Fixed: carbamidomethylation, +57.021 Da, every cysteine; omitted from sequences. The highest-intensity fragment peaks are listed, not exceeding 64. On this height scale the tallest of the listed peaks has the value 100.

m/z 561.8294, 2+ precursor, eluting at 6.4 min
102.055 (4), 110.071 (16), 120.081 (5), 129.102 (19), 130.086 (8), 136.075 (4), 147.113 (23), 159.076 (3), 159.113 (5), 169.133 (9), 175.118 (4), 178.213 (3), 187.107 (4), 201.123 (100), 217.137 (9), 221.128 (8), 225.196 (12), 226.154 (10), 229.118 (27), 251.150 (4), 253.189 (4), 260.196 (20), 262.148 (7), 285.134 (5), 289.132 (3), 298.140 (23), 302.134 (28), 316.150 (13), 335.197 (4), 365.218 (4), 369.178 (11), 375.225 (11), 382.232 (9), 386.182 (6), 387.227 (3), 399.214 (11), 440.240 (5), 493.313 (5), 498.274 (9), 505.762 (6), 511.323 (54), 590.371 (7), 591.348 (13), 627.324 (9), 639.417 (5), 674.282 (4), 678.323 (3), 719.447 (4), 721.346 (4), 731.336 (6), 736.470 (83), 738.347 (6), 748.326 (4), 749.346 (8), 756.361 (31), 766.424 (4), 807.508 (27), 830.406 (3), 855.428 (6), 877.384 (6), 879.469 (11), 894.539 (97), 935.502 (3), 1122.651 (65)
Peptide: DISAPKPGPLK
Estimated probability: 99%
Lower-ranked matches: none
Modifications: none; Elemental formula: C51H87N13O15; Calculated mass: 1121.6445 Da; Precursor mass error: -0.2 ppm; Intensity explained: 64%; Cleavages seen: 7 of 10; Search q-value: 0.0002
Interpreted peaks: 129.102 [y1-H2O] | 130.086 [y1-NH3] | 147.113 [y1] | 159.076 [int. SA] | 201.123 [a2] | 226.154 [int. PK] | 229.118 [b2] | 260.196 [y2] | 298.140 [b3-H2O] | 316.150 [b3] | 365.218 [int. PGPL] | 369.178 [b4-H2O] | 511.323 [y5] | 639.417 [y6] | 719.447 [y7-NH3] | 736.470 [y7] | 807.508 [y8] | 894.539 [y9] | 1122.651 [precursor]

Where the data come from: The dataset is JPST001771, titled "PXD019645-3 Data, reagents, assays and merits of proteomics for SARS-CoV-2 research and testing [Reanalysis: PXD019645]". Sample details: material: cells. enzyme=trypsin. Tandem mass spectra were obtained on Orbitrap Fusion Lumos.